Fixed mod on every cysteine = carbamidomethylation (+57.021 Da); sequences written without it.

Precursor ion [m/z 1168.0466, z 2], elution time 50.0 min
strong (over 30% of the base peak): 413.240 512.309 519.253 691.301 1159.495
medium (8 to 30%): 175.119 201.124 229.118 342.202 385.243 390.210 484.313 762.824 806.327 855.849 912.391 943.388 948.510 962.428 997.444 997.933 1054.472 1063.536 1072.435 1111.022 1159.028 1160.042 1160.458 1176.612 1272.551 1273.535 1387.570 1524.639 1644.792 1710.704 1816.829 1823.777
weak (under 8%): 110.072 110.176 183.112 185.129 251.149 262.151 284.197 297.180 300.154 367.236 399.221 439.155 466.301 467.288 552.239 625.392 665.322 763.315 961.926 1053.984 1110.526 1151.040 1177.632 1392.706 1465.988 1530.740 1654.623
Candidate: N(deam)LIAVLGEHDLSEHDGDEQSR
Probability: 0.99
Next best: nothing close
Chemical formula: C96H151N29O39
Mass error: +2.7 ppm
Matched intensity: 77%
Cleavages seen: 18 of 20
Species: Homo sapiens
Precursor neutral mass: 2334.079 Da
Marked peaks: y_6 (691.301), y_4 (519.253), b_5 (512.309), b_4 (413.240), y_8 (943.388), y_11 (1272.551), y_13 (1524.639), a_2 (201.124), y_15 (1710.704), b_3 (342.202), y_7 (806.327), y_3 (390.210), b_15 (1644.792), y_16++ (912.391), precursor-H2O++ (1159.028), b_10 (1063.536), a_4 (385.243), b_11 (1176.612), y_15++ (855.849), a_5 (484.313), b_9 (948.510), y_18++ (997.444), y_9 (1072.435), y_1 (175.119), b_2 (229.118), y_16 (1823.777), y_12 (1387.570), b_17 (1816.829), y_17++ iso1 (962.428), y_13++ (762.824), b_13 (1392.706), H immonium (110.072), internal VLGE (399.221), y_19++ (1053.984), internal LGE (300.154), b_6 (625.392), y_20++ (1110.526), internal IAV (284.197), y_17++ (961.926), internal GEHD (439.155), y_2 (262.151), internal IA (185.129)

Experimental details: organism=Homo sapiens. Protease: trypsin. Ions fragmented via HCD.